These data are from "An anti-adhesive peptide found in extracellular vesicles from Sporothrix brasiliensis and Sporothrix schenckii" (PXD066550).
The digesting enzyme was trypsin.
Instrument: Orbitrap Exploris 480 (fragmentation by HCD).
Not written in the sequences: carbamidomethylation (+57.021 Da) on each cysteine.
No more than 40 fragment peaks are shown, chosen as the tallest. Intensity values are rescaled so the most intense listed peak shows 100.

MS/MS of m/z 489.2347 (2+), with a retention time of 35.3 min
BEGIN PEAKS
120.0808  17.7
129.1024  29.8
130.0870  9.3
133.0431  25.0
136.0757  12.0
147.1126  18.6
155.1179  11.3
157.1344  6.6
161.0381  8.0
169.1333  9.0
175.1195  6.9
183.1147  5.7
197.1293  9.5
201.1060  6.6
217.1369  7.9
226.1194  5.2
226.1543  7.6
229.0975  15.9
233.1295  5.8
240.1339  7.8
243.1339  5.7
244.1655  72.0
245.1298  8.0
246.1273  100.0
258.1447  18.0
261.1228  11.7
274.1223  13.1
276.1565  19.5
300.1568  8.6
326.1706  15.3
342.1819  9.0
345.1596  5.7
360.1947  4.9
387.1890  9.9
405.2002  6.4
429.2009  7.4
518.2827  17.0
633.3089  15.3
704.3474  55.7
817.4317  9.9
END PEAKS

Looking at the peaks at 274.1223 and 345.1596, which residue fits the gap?
The difference is 71.0373, which corresponds to alanine (A), residue mass 71.0371.

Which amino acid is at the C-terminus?
K, lysine.

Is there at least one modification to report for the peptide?
None to report.

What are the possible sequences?
CLADLEEK (99%)

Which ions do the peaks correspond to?
y1-H2O at 129.1024, y1-NH3 at 130.0870, a1 at 133.0431, y1 at 147.1126, int. LE at 243.1339, a2 at 246.1273, y2-H2O at 258.1447, b2 at 274.1223, y2 at 276.1565, int. LAD at 300.1568, b3 at 345.1596, y3-H2O at 387.1890, y3 at 405.2002, int. ADLE at 429.2009, y4 at 518.2827, y5 at 633.3089, y6 at 704.3474, y7 at 817.4317

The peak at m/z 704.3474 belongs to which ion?
The signal at m/z 704.3474 is annotated y6: the last 6 residues (ADLEEK), charge 1+.